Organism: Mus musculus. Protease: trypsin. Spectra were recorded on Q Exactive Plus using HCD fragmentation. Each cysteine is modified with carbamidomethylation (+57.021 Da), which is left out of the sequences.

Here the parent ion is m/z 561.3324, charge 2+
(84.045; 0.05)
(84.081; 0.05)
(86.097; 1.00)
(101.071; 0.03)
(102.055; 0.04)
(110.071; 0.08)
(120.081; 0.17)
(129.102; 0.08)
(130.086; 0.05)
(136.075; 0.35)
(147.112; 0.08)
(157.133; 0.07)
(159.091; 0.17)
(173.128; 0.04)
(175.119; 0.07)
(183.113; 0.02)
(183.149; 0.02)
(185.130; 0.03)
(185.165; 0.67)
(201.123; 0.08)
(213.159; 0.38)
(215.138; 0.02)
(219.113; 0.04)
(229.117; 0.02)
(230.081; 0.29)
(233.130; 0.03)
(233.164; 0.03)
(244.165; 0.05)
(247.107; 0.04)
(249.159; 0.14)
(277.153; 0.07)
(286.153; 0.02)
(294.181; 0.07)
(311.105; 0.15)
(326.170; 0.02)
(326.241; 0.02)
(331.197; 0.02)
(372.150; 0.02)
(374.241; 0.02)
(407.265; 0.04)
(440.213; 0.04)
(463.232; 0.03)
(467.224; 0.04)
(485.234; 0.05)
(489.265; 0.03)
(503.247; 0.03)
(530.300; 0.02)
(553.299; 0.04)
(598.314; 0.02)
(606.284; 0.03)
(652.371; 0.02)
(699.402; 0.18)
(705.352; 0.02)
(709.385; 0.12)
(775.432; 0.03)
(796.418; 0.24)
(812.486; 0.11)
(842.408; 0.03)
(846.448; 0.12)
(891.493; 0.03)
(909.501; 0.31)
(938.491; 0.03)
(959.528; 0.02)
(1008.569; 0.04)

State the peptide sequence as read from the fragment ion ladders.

The precursor m/z of 561.3324 at charge 2+ translates to a neutral mass of 1120.650 Da.

Series: y; read from: C-terminus; start: water plus a proton (19.018):
y1 147.112: +128.094 = K
y2 294.181: +147.069 = F
y3 407.265: +113.084 = L/I
y 652.371: +245.106 = a gap of unknown composition
y 709.385: +57.014 = G
y 796.418: +87.033 = S
y 909.501: +113.083 = L/I
y 1008.569: +99.068 = V
MH+ exceeds the last y ion by 113.09, corresponding to L/I

b-ion ladder, read starting at the N-terminus, from a single proton (1.007):
b2 213.159: +212.152 = a mass that would fit L/I + V
b3 326.241: +113.082 = L/I

Result: LVLSG(245.106 Da)LFK, incomplete where a mass is shown. L = Leu or Ile.

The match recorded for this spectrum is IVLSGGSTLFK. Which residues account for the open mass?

Gap 245.106 -> GST (245.101)
Total: 1120.649 Da calculated, 1120.650 Da from the precursor.

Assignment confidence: almost certain
Annotation: 84.08 [immonium K-NH3] | 86.10 [immonium L/I] | 120.08 [immonium F] | 129.10 [y1-H2O] | 130.09 [y1-NH3] | 147.11 [y1] | 173.13 [int LS-CO] | 183.11 [int LS-H2O] | 185.17 [a2] | 201.12 [int LS] | 213.16 [b2] | 215.14 [int TL] | 277.15 [y2-NH3] | 294.18 [y2] | 326.24 [b3] | 407.27 [y3] | 652.37 [y6] | 709.39 [y7] | 796.42 [y8] | 891.49 [y9-H2O] | 909.50 [y9] | 1008.57 [y10]